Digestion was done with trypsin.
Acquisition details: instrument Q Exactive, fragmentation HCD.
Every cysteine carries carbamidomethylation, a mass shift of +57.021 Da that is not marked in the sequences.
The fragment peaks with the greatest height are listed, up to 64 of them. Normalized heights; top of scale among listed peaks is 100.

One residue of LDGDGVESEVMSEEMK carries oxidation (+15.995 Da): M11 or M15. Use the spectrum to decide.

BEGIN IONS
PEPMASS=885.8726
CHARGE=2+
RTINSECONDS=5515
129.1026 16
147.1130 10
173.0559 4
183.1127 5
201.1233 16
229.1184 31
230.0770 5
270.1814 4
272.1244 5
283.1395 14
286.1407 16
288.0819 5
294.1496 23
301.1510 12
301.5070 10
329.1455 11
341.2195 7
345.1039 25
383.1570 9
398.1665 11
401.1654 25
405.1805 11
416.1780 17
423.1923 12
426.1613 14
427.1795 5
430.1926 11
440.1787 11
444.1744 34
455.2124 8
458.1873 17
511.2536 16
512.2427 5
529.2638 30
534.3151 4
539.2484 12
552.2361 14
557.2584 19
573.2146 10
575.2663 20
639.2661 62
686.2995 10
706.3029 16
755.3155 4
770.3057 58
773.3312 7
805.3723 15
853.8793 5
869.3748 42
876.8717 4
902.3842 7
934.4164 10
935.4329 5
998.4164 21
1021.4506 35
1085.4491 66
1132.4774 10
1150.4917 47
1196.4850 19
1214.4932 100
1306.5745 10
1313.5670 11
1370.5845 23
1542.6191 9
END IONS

Fits M15, not M11: y2 at 294.1496, y4 at 552.2361 and y5 at 639.2661. Position of the modification: M15. Written out: LDGDGVESEVMSEEM(ox)K.

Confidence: 99%
Ions assigned:
147.1130  y1
294.1496  y2
423.1923  y3
552.2361  y4
639.2661  y5
770.3057  y6
869.3748  y7
998.4164  y8
1085.4491  y9
1214.4932  y10
1313.5670  y11
1370.5845  y12
1542.6191  y14
229.1184  b2
286.1407  b3
401.1654  b4
458.1873  b5
557.2584  b6
686.2995  b7
773.3312  b8
902.3842  b9
1132.4774  b11
129.1026  y1-H2O
405.1805  y3-H2O
575.2663  y5-CH4SO
805.3723  y7-CH4SO
934.4164  y8-CH4SO
1021.4506  y9-CH4SO
1150.4917  y10-CH4SO
1196.4850  y10-H2O
383.1570  b4-H2O
440.1787  b5-H2O
539.2484  b6-H2O
755.3155  b8-H2O
201.1233  a2
430.1926  a5
529.2638  a6
853.8793  precursor-CH4SO++
876.8717  precursor-H2O++
173.0559  int. DG
230.0770  int. GDG
272.1244  int. DGV
288.0819  int. DGD
329.1455  int. GDGV
345.1039  int. DGDG